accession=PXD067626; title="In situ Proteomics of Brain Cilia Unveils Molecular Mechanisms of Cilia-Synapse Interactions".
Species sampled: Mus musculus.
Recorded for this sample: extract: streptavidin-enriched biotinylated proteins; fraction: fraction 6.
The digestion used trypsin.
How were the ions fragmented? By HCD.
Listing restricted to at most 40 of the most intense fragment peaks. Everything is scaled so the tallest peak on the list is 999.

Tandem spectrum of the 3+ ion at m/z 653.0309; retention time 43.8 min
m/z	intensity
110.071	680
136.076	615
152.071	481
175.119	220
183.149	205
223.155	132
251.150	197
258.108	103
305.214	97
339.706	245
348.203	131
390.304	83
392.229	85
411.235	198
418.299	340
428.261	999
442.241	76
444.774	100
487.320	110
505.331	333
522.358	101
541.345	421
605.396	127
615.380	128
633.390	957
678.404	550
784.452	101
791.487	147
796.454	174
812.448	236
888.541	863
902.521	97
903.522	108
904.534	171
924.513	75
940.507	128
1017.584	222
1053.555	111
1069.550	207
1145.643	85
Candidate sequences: unassigned
Measured neutral mass: 1956.071 Da